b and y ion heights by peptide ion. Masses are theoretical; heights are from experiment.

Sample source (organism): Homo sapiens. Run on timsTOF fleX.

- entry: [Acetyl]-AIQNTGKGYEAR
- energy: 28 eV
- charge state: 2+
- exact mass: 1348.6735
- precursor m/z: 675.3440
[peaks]
355.20 [88](b3) 469.24 [42](b4) 627.31 [50](b6) 723.38 [60](y6) 780.40 [100](y7)
881.45 [93](y8)
$$$$

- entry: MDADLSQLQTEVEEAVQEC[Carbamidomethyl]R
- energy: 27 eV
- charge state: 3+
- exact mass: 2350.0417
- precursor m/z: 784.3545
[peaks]
318.11 [54](b3) 346.16 [68](y5²⁺) 381.68 [77](y6²⁺) 464.19 [62](y3) 510.72 [83](y8²⁺)
546.22 [46](b5) 592.25 [94](y4) 633.25 [50](b6) 675.30 [100](y11²⁺) 691.32 [36](y5)
761.31 [74](b7) 762.36 [48](y6) 795.88 [33](y13²⁺) 859.90 [53](y14²⁺) 874.40 [44](b8)
891.40 [74](y7) 903.42 [84](y15²⁺) 1002.46 [73](b9) 1017.48 [42](y17²⁺) 1020.44 [78](y8)
1052.99 [49](y18²⁺) 1119.51 [30](y9) 1232.55 [45](b11) 1248.55 [39](y10) 1460.66 [35](b13)
$$$$

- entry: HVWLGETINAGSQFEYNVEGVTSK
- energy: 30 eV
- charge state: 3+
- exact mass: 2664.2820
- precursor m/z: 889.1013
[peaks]
234.14 [19](y2) 237.13 [25](b2) 335.19 [39](y3) 423.21 [26](b3) 434.26 [17](y4)
468.75 [28](b8²⁺) 491.28 [30](y5) 498.75 [20](y9²⁺) 525.77 [25](b9²⁺) 536.30 [21](b4)
561.29 [46](b10²⁺) 563.27 [30](y10²⁺) 589.80 [31](b11²⁺) 593.32 [17](b5) 620.33 [43](y6)
633.32 [29](b12²⁺) 636.81 [28](y11²⁺) 697.35 [25](b13²⁺) 700.84 [59](y12²⁺) 719.39 [39](y7)
722.36 [21](b6) 744.35 [13](y13²⁺) 770.88 [100](b14²⁺) 772.86 [15](y14²⁺) 808.38 [24](y15²⁺)
823.41 [22](b7) 833.44 [48](y8) 835.40 [34](b15²⁺) 865.41 [25](y16²⁺) 916.93 [15](b16²⁺)
936.49 [40](b8) 972.47 [8](y18²⁺) 973.96 [26](b17²⁺) 996.50 [41](y9) 1023.49 [48](b18²⁺)
1050.54 [9](b9) 1065.50 [21](y20²⁺) 1088.01 [23](b19²⁺) 1116.52 [17](b20²⁺) 1121.57 [3](b10)
1125.54 [15](y10) 1166.06 [37](b21²⁺) 1178.60 [14](b11) 1216.58 [18](b22²⁺) 1265.63 [9](b12)
1272.61 [11](y11) 1393.69 [16](b13) 1400.67 [12](y12)
$$$$